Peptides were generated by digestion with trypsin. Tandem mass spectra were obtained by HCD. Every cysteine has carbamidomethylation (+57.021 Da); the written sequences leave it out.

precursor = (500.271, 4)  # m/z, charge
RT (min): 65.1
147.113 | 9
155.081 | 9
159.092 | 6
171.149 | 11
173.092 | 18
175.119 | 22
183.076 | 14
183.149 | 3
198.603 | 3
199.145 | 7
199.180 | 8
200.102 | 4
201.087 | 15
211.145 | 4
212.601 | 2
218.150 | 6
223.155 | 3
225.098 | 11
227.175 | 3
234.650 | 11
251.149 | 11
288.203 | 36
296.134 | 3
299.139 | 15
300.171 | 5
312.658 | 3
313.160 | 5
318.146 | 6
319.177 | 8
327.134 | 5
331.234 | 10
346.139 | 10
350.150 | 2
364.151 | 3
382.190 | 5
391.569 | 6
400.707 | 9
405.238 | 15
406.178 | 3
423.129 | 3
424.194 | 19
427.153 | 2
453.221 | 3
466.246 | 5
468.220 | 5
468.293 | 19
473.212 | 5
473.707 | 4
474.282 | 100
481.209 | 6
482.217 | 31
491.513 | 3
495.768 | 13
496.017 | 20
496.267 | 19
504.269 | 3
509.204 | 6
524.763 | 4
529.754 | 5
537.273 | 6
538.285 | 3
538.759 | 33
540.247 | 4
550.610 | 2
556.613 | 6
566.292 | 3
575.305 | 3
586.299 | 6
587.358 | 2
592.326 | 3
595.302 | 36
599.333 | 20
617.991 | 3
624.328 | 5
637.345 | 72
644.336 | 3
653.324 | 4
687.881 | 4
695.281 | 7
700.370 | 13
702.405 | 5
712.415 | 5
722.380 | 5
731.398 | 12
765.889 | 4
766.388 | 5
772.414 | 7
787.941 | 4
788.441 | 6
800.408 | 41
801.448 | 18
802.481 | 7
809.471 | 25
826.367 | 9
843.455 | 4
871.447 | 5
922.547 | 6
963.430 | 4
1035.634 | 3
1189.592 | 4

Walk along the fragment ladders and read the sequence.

The precursor ion (m/z 500.271, charge 4+) has a neutral mass of 1997.055 Da.

y ions: C-terminus first, starting mass water plus a proton (19.018):
y1 147.113: +128.095 = K
y2 218.150: +71.037 = A
y3 331.234: +113.084 = L/I
y4 468.293: +137.059 = H
y5 599.333: +131.040 = M
y6 712.415: +113.082 = L/I
y7 809.471: +97.056 = P
y8 922.547: +113.076 = L/I
y9 1035.634: +113.087 = L/I
Delta (MH+ - last y): 962.43 = a gap, left open

b series, N-terminal residue first, counted from a proton (1.007):
b2 225.098: +224.091 = a mass that would fit H + S
b3 296.134: +71.036 = A
b4 424.194: +128.060 = Q
b5 537.273: +113.079 = L/I
b? 826.367: +289.094 = a gap, left open
b? 963.430: +137.063 = H
b? 1189.592: +226.162 = a mass that would fit L/I + L/I

Partial sequence: (224.091 Da)AQL(289.094 Da)HLLPLMHLAK. Each L may be isoleucine.

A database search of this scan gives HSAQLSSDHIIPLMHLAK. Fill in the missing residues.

The gap of 224.091 is HS, calculated 224.091.
The gap of 289.094 is SSD, calculated 289.091.
Its calculated mass is 1997.052 Da, and the precursor gives 1997.055.

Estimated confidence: high, 99%
Ions assigned: 147.11 -> y1 | 183.15 -> internal IP-CO | 199.18 -> internal II-CO | 200.10 -> internal AQ | 211.15 -> internal IP | 212.60 -> b4²⁺ | 218.15 -> y2 | 223.16 -> internal HI-CO | 225.10 -> b2 | 227.18 -> internal II | 234.65 -> y4²⁺ | 251.15 -> internal HI | 296.13 -> b3 | 300.17 -> y5²⁺ | 312.66 -> b6²⁺ | 331.23 -> y3 | 382.19 -> internal LMH | 391.57 -> y10³⁺ | 405.24 -> y7²⁺ | 406.18 -> b4-H2O | 424.19 -> b4 | 427.15 -> internal SSDH | 468.29 -> y4 | 473.21 -> b9-H2O²⁺ | 473.71 -> b9-NH3²⁺ | 482.22 -> b9²⁺ | 495.77 -> precursor-H2O⁴⁺ | 496.02 -> precursor-NH3⁴⁺ | 496.27 -> precursor-NH3⁴⁺ M+1 | 529.75 -> b10-H2O²⁺ | 537.27 -> b5 | 538.76 -> b10²⁺ | 556.61 -> b15³⁺ | 586.30 -> b11-H2O²⁺ | 592.33 -> internal PLMHL | 595.30 -> b11²⁺ | 599.33 -> y5 | 617.99 -> b17³⁺ | 687.88 -> y12²⁺ | 700.37 -> b13²⁺ | 712.42 -> y6 | 731.40 -> y13²⁺ | 765.89 -> b14²⁺ | 766.39 -> b14²⁺ M+1 | 787.94 -> y14²⁺ | 788.44 -> y14²⁺ M+1 | 809.47 -> y7 | 826.37 -> b8 | 843.46 -> y15-NH3²⁺ | 922.55 -> y8 | 963.43 -> b9 | 1035.63 -> y9 | 1189.59 -> b11